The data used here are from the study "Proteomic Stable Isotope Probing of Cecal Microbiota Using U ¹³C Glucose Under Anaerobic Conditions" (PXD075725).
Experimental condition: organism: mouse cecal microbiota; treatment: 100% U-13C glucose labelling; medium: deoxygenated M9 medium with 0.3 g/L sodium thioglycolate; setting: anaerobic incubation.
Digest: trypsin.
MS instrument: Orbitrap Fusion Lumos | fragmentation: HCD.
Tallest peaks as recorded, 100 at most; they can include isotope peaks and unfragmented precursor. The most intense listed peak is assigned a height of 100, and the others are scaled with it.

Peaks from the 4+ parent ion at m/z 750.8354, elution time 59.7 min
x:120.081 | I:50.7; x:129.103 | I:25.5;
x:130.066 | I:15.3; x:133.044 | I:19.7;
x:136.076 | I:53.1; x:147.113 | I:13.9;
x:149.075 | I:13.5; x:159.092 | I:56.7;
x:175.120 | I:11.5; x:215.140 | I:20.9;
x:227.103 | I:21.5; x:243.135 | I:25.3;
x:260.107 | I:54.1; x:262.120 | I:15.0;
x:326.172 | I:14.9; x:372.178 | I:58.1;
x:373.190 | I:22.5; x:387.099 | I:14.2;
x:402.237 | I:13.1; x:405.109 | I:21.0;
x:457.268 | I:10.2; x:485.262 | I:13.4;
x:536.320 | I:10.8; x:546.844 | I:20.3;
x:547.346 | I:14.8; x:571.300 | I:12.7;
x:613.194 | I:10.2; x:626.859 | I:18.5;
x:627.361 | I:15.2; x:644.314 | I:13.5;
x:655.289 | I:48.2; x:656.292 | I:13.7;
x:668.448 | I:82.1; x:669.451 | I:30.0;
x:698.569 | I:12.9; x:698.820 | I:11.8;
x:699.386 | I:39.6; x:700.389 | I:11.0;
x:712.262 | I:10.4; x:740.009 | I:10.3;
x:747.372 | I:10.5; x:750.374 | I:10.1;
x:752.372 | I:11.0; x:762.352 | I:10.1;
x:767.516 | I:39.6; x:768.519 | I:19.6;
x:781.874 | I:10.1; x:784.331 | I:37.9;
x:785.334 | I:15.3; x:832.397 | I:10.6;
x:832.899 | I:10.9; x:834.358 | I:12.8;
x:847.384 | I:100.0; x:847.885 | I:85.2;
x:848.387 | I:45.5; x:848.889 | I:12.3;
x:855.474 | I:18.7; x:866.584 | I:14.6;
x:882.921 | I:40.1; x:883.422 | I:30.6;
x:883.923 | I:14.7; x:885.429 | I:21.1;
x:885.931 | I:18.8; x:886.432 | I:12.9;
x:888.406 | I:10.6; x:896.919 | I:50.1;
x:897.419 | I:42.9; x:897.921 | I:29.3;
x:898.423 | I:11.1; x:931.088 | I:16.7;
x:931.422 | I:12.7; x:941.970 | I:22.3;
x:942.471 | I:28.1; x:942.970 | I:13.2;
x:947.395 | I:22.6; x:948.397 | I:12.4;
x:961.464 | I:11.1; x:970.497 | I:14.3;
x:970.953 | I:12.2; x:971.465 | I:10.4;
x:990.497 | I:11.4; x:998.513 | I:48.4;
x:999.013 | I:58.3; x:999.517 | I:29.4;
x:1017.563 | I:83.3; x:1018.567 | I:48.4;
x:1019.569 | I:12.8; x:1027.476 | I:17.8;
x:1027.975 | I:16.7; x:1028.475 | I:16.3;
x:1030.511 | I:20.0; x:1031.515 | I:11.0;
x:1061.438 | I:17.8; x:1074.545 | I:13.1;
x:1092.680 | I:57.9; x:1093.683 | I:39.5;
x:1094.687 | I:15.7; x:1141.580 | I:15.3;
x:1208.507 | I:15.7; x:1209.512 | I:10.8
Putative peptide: RLLIGDDEHGWDDNGVFNYEGGC[Carbamidomethyl]YAK (prob. 0.90)
Modifications: carbamidomethylation on C23
Calculated mass: 2999.3144 Da
Share of listed intensity explained: 35%
Cleavages seen: 7 of 25
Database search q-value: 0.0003
Neutral mass: 2999.312 Da
Peak assignments: 147.11 [y1]; 655.29 [y6]; 784.33 [y7]; 947.40 [y8]; 1061.44 [y9]; 1208.51 [y10]; 847.38 [b15++]; 896.92 [b16++]; 1027.48 [b18++]; 129.10 [y1-H2O]; 888.41 [b16-NH3++]; 120.08 [imm. F]; 133.04 [imm. C(cam)]; 136.08 [imm. Y]; 159.09 [imm. W]; 656.29 [y6 13C]; 785.33 [y7 13C]; 847.89 [b15++ 13C]; 848.39 [b15++ 13C2]; 848.89 [b15++ 13C3]; 897.42 [b16++ 13C]; 897.92 [b16++ 13C2]; 898.42 [b16++ 13C3]; 948.40 [y8 13C]; 1027.98 [b18++ 13C]; 1028.48 [b18++ 13C2]; 1209.51 [y10 13C]